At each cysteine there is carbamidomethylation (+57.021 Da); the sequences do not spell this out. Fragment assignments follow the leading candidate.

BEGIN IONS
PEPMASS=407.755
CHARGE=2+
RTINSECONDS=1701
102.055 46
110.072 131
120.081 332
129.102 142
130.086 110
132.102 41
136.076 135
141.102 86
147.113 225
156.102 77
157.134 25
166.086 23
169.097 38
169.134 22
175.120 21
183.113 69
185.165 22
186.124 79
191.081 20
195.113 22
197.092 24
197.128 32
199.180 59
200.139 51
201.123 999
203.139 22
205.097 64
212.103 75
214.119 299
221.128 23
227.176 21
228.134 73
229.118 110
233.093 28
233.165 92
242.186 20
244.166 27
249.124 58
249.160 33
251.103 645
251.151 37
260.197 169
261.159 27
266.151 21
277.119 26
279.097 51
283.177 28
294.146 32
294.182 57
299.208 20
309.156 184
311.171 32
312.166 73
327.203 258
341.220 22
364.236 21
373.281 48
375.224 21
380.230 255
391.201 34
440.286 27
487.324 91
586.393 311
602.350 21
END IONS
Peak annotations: 147.113: y1, 260.197: y2, 373.281: y3, 487.324: y4, 244.166: y4^2+, 586.393: y5, 229.118: b2, 129.102: y1-18, 130.086: y1-17, 242.186: y2-18, 201.123: a2, 327.203: IVN internal, 341.220: NII internal, 440.286: IVNI internal
Suggested sequence: DIVNIIK
P(correct): 80%

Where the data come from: The sample analysed here came from Saccharomyces cerevisiae. Proteins were digested with trypsin. The spectra come from Q Exactive HF, and fragmentation was by HCD.